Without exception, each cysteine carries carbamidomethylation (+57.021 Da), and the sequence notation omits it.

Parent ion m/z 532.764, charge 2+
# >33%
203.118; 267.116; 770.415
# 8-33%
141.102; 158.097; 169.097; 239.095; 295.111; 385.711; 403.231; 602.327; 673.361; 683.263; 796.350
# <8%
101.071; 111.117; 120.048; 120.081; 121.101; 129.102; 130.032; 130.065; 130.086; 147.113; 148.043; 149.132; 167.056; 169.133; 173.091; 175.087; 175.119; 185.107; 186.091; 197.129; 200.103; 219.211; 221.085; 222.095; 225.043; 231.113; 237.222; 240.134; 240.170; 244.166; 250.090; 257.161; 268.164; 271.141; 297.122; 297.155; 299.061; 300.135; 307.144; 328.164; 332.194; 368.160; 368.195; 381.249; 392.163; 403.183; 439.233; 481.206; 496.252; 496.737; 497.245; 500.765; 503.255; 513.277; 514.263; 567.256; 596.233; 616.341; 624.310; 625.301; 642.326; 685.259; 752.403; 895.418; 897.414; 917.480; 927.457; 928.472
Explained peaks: imm Q (101.071); a1 (120.048); imm F (120.081); y1-H2O (129.102); y1-NH3 (130.086); int PA-CO (141.102); y1 (147.113); int PA (169.097); int AQ (200.103); b2-CH4SO (231.113); int PAA (240.134); y2-H2O (257.161); a2 (267.116); int AAQ (271.141); b2 (295.111); b3-CH4SO (328.164); y3 (332.194); int PAAQ (368.195); y8^2 (385.711); b3 (392.163); y4 (403.231); int PAAQA (439.233); int PAAQAG (496.252); precursor-CH4SO^2 (500.765); y5-NH3 (514.263); y6 (602.327); y7 (673.361); y8 (770.415); y9 (917.480)
Putative IDs:
1. M[Oxidation]FPAAQAGQK (confidence 99%)
Backbone bonds with an ion: 7 of 9
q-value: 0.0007
Organism: Burkholderia thailandensis
Stretches of unproven order: A5-Q6, G8-Q9

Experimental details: Species in the dataset: Homo sapiens and Burkholderia thailandensis. The study applies BONCAT labelling (azidonorleucine incorporated through an engineered methionyl-tRNA synthetase, then biotin click chemistry and streptavidin enrichment) to Burkholderia thailandensis. It profiles the bacterial proteome during infection of A549 human lung epithelial cells and compares it with bacterial monoculture in LB. Input lysates and enriched eluates were analysed, with three biological replicates per condition for the quantitative comparison. Experimental condition: extract: total lysate (input); fraction: gel band 9. Protease used: trypsin. Spectra were acquired on Q Exactive.